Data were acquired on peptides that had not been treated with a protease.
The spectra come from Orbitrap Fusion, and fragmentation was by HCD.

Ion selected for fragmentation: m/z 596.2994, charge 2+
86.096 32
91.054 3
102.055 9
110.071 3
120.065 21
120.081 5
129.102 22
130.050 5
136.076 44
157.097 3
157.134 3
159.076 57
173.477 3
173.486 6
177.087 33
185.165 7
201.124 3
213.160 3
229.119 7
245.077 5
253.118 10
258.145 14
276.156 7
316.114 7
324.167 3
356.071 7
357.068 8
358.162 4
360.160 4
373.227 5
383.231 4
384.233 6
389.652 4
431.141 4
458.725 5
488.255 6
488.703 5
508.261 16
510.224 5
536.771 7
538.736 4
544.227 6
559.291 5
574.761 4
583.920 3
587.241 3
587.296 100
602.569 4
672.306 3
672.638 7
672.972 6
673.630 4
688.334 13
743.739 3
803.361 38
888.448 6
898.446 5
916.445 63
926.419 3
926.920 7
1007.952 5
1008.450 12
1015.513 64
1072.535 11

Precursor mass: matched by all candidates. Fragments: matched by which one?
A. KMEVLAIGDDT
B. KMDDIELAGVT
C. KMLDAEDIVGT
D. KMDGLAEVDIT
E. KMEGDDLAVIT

Option C. Series b and y, matched ions: 4 for A, 6 for B, 14 for C, 3 for D and 3 for E.

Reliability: secure
Fragment annotation: 86.096 (imm(L/I)) | 102.055 (y1-H2O) | 120.065 (y1) | 129.102 (internal-VG-CO) | 157.097 (internal-VG) | 159.076 (y2-H2O) | 177.087 (y2) | 185.165 (internal-IV-CO) | 201.124 (internal-LD-CO) | 213.160 (internal-IV) | 229.119 (internal-LD) | 245.077 (internal-ED) | 258.145 (y3-H2O) | 276.156 (y3) | 316.114 (internal-DAE) | 358.162 (internal-EDI) | 360.160 (internal-MLD) | 373.227 (b3) | 431.141 (internal-DAED) | 458.725 (b8 2+) | 488.255 (b4) | 508.261 (b9 2+) | 536.771 (b10 2+) | 559.291 (b5) | 587.296 (prec-H2O 2+) | 688.334 (b6) | 803.361 (b7) | 888.448 (a8) | 916.445 (b8) | 1015.513 (b9) | 1072.535 (b10)